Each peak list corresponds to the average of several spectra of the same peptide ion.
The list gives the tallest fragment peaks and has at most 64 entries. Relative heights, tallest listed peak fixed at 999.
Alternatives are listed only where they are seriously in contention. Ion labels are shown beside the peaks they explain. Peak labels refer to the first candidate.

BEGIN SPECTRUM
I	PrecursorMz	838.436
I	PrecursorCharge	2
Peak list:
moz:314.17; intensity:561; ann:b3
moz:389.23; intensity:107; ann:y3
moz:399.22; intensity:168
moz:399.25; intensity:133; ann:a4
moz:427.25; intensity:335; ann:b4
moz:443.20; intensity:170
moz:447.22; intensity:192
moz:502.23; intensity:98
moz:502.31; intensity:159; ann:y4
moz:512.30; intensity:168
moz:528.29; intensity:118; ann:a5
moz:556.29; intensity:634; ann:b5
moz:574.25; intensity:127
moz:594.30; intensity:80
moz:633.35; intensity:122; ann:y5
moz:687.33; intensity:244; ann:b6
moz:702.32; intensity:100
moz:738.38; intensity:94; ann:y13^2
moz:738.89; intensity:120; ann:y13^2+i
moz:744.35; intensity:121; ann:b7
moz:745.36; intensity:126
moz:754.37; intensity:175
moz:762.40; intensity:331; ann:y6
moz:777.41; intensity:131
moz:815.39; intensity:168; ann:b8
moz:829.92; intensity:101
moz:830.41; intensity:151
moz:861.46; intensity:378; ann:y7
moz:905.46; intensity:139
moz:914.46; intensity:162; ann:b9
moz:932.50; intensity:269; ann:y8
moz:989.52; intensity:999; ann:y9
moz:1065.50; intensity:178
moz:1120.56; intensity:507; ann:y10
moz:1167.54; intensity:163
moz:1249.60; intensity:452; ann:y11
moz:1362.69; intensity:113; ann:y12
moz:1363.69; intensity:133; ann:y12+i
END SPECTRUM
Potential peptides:
#1 AELLEMGAVEMLIEK, 99%
Bond coverage: 11 of 14
Residues the ladder does not order: A1-E2, I13-K15

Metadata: Taxon: Zea mays. Acquired with CID fragmentation.